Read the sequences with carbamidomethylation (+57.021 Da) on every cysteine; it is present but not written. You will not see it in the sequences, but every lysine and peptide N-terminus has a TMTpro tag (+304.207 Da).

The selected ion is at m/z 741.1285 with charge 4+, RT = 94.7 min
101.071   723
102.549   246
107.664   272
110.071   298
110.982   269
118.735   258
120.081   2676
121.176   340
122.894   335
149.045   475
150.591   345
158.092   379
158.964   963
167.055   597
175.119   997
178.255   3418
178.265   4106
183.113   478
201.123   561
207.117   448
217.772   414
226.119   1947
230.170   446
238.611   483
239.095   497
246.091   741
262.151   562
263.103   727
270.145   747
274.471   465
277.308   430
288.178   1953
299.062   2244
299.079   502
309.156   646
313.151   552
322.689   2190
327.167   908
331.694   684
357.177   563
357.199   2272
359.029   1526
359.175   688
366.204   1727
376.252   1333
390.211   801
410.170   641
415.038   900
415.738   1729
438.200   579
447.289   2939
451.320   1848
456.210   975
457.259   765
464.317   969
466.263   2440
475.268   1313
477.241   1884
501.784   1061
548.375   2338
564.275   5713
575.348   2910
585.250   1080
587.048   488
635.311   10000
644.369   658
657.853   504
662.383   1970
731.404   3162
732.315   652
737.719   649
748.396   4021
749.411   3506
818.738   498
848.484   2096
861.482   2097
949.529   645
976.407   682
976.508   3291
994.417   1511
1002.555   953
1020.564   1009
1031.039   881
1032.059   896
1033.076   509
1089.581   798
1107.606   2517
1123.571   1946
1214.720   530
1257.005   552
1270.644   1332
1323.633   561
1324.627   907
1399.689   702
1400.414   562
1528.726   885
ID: AAQSSVTASPQTEEFFDLIASSQSR, 99%
Modified residues: only the fixed ones
Elemental formula: C121[13C]7H202N32[15N]2O46
Bond coverage: 22 of 24
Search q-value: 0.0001
Species: Mus musculus
Neutral mass: 2960.485 Da
Order not shown by the fragments: P10-T12
Peak identities: 175.119: y1; 262.151: y2; 390.211: y3; 477.241: y4; 564.275: y5; 635.311: y6; 748.396: y7; 861.482: y8; 976.508: y9; 1123.571: y10; 1270.644: y11; 1399.689: y12; 1528.726: y13; 376.252: b1; 447.289: b2; 575.348: b3; 662.383: b4; 749.411: b5; 848.484: b6; 949.529: b7; 1020.564: b8; 1107.606: b9; 158.092: y1-NH3; 309.156: y6-H2O++; 644.369: b4-H2O; 731.404: b5-H2O; 1002.555: b8-H2O; 1089.581: b9-H2O; 183.113: internal-VT-H2O; 201.123: internal-VT; 226.119: internal-PQ; 263.103: internal-FD; 313.151: internal-SPQ; 327.167: internal-PQT; 357.177: internal-TASP; 410.170: internal-FFD; 456.210: internal-PQTE; 585.250: internal-PQTEE; 101.071: Imm-Q; 120.081: Imm-F

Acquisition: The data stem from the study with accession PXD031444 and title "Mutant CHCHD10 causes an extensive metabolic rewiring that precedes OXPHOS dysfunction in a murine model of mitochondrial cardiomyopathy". This sample is of Mus musculus origin. Conditions of this sample: material: heart. Peptides were generated by digestion with trypsin. MS/MS on Orbitrap Fusion Lumos, fragmentation by HCD.